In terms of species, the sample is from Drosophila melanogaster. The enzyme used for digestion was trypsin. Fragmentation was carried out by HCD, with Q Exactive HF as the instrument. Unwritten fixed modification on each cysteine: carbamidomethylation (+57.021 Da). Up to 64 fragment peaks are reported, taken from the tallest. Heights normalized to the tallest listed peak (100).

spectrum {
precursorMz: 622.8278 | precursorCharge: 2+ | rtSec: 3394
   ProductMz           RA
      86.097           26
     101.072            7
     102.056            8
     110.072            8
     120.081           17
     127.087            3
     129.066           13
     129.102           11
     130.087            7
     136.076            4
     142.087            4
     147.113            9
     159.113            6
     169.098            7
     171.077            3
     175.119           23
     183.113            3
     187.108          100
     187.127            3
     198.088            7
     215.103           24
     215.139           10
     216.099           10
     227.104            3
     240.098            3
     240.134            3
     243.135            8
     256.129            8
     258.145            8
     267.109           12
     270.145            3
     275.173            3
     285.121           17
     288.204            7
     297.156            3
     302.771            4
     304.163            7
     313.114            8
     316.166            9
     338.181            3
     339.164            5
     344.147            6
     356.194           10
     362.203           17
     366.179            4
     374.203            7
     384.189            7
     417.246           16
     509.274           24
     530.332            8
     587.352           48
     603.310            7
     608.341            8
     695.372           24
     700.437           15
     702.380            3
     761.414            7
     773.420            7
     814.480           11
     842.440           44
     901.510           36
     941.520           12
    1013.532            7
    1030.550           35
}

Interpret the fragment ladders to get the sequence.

The 2+ precursor ion, m/z 622.8278, has neutral mass 1243.641 Da.

y ladder, read from the C-terminal end, beginning with water plus a proton (19.018):
y1 175.119: +156.101 = R
y2 304.163: +129.044 = E
y3 417.246: +113.083 = L/I
y4 530.332: +113.086 = L/I
y5 587.352: +57.020 = G
y6 700.437: +113.085 = L/I
y7 814.480: +114.043 = N
y8 901.510: +87.030 = S
y9 1030.550: +129.040 = E
Subtracting the last y ion from MH+: 214.10 = a gap (could be D + V, in either order)

The b series is read from the N-terminus and starts from a proton (1.007):
b2 215.103: +214.096 = a gap (could be D + V, in either order)
b3 344.147: +129.044 = E

From these steps alone: <214.096>ESNLGLLER. Each L may be isoleucine.

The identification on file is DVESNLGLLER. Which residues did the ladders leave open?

The gap of 214.096 is DV, calculated 214.095.
The whole peptide comes to 1243.641 Da, against 1243.641 measured.

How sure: 0.99
Identified fragments: 86.097 [imm L/I] | 102.056 [imm E] | 175.119 [y1] | 187.108 [a2] | 215.103 [b2] | 215.139 [int. LE-CO] | 243.135 [int. LE] | 304.163 [y2] | 344.147 [b3] | 417.246 [y3] | 530.332 [y4] | 587.352 [y5] | 700.437 [y6] | 814.480 [y7] | 901.510 [y8] | 1013.532 [y9-NH3] | 1030.550 [y9]